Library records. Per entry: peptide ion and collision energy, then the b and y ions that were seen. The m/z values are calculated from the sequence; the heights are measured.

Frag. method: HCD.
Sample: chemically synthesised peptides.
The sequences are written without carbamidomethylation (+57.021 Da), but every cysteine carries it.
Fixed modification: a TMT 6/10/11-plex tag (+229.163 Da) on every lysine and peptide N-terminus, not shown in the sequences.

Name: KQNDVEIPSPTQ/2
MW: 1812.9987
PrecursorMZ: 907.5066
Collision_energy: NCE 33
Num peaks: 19
147.0764 18 y1
248.1241 16 y2
345.1768 100 y3
432.2089 13 y4
529.2617 65 y5
586.8374 96 b6 2+
587.4281 6 b1
642.3457 7 y6
643.3795 72 b7 2+
691.9058 13 b8 2+
715.4867 3 b2
735.4219 25 b9 2+
829.5296 3 b3
834.4720 6 b11 2+
944.5566 20 b4
1043.6250 8 b5
1172.6676 64 b6
1285.7516 62 b7
1469.8364 10 b9

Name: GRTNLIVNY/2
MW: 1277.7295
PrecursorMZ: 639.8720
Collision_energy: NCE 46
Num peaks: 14
182.0812 19 y1
287.1917 6 b1
296.1241 9 y2
329.6953 100 b4 2+
386.2374 61 b5 2+
442.7794 35 b6 2+
443.2928 17 b2
492.3136 7 b7 2+
544.3405 7 b3
549.3351 2 b8 2+
658.3834 48 b4
771.4675 50 b5
884.5515 17 b6
983.6199 2 b7

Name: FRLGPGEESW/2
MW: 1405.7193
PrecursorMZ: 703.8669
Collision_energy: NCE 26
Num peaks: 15
205.0972 35 y1
292.1292 43 y2
377.2386 6 b1
429.2634 6 b6 2+
493.7847 59 b7 2+
533.3397 15 b2
558.3060 100 b8 2+
601.8220 92 b9 2+
646.4238 9 b3
761.3101 14 y7
874.3941 7 y8
986.5621 8 b7
1030.4952 10 y9
1115.6046 20 b8
1202.6367 14 b9

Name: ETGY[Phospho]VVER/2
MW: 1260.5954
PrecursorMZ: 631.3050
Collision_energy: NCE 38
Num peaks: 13
175.1190 100 y1
304.1616 26 y2
359.2128 29 b1
403.2299 5 y3
460.2605 9 b2
502.2984 3 y4
517.2819 14 b3
760.3116 30 b4
802.3495 6 y6
859.3800 26 b5
903.3972 13 y7
958.4484 12 b6
1087.4910 14 b7

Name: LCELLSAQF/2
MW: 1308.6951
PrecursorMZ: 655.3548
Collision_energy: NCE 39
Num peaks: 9
166.0863 13 y1
294.1448 4 y2
343.2543 14 b1
503.2849 15 b2
632.3275 93 b3
745.4116 100 b4
858.4957 43 b5
945.5276 27 b6
1016.5648 5 b7

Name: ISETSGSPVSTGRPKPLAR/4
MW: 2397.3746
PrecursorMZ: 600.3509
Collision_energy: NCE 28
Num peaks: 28
175.1190 5 y1
343.2543 4 b1
430.2863 2 b2
455.8054 3 y6 2+
456.2929 2 y4
503.3138 100 y12 3+
532.3245 17 y13 3+
551.3317 16 y14 3+
559.3289 13 b3
562.3667 3 y8 2+
580.3423 13 y15 3+
612.8906 8 y9 2+
614.0249 11 y16 3+
648.3702 5 b15 3+
656.4066 29 y10 2+
657.0391 2 y17 3+
660.3766 11 b4
686.0498 8 y18 3+
705.9407 15 y11 2+
742.0949 12 b18 3+
744.8964 2 b13 2+
747.4086 10 b5
754.4672 76 y12 2+
797.9832 6 y13 2+
804.4301 19 b6
826.4939 13 y14 2+
870.0099 6 y15 2+
891.4621 24 b7

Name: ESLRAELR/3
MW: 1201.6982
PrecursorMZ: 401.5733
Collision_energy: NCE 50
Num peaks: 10
175.1190 100 y1
288.2030 62 y2
322.6956 1 y5 2+
358.2186 19 b4 2+
359.2128 89 b1
417.2456 11 y3
422.7536 2 y7 2+
446.2448 58 b2
488.2827 23 y4
559.3289 11 b3